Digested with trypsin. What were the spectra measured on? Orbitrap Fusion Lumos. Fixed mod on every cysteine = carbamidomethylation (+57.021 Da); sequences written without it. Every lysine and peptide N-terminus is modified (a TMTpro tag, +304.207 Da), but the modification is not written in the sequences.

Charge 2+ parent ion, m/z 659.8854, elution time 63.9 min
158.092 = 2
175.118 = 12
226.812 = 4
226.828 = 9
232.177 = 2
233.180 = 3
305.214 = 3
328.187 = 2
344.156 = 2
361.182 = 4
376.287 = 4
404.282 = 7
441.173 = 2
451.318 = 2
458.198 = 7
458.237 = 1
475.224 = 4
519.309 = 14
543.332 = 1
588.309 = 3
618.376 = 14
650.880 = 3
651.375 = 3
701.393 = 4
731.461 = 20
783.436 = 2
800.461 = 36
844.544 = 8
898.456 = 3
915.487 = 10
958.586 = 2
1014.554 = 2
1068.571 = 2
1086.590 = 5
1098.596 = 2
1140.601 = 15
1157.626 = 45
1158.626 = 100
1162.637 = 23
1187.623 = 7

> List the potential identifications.
VDVLINGER
Probability correct: 99%

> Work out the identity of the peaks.
m/z 175.118: y1 +R
m/z 361.182: y3 +GE
m/z 475.224: y4 +N
m/z 588.309: y5 +I
m/z 701.393: y6 +L
m/z 800.461: y7 +V
m/z 915.487: y8 +D
m/z 404.282: b1 +V
m/z 519.309: b2 +D
m/z 618.376: b3 +V
m/z 731.461: b4 +L
m/z 844.544: b5 +I
m/z 958.586: b6 +N
m/z 158.092: y1-NH3
m/z 344.156: y3-NH3
m/z 458.198: y4-NH3
m/z 783.436: y7-NH3
m/z 898.456: y8-NH3
m/z 376.287: a1
m/z 650.880: parent-H2O^2+
m/z 651.375: parent-NH3^2+
m/z 328.187: int DVL
m/z 305.214: intact tag